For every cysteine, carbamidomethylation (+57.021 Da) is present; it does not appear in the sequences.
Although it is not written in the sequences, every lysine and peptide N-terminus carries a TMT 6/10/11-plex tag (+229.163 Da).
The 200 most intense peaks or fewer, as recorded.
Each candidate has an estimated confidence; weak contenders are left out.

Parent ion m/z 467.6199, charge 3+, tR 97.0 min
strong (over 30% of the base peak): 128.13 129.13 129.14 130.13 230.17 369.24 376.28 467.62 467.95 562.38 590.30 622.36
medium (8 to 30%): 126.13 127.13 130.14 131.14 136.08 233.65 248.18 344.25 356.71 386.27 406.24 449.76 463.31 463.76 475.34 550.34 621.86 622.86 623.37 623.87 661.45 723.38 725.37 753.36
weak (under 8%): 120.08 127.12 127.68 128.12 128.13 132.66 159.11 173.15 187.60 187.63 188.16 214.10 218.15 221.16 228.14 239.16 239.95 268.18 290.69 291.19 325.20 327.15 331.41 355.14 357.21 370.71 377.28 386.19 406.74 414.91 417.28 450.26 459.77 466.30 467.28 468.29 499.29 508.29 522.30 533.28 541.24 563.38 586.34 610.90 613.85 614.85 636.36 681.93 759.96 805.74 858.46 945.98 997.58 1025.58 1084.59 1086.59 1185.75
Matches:
1. RPPCVSVK	0.99
Mass error: +0.2 ppm
Backbone bonds with an ion: 7 of 7
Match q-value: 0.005
Protein's organism: Homo sapiens
Marked peaks: precursor^3+ = 467.62, tag reporter = 128.13, precursor^3+ M+1 = 467.95, tag reporter = 130.13, y1 = 376.28, y3 = 562.38, tag reporter = 129.14, whole tag = 230.17, tag reporter = 129.13, tag reporter = 130.14, tag reporter = 126.13, tag reporter = 131.14, y2 = 475.34, b2-NH3^2+ = 233.65, tag reporter = 127.13, y4 = 661.45, b4-NH3 = 723.38, b6^2+ = 463.76, b1 = 386.27, b3^2+ = 290.69, y7^2+ = 508.29, y1 M+1 = 377.28, tag reporter = 128.13, y3 M+1 = 563.38, y6^2+ = 459.77, a7 = 997.58, precursor^3+ M+2 = 468.29, y7-H2O^2+ = 499.29, PPCVS internal = 541.24, b7 = 1025.58, tag reporter = 128.12, b4^2+ = 370.71, PPC internal = 355.14, b3^2+ M+1 = 291.19, tag reporter = 127.12

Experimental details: Material from Homo sapiens was analysed. Sample conditions: material: lung tissue; clinical group: never-smoker lung adenocarcinoma without EGFR or ALK alteration; extract: tryptic peptides, high-pH reversed-phase fraction, global proteome; fraction: 11. For digestion, trypsin was used. Fragmentation by HCD; spectra measured on Q Exactive.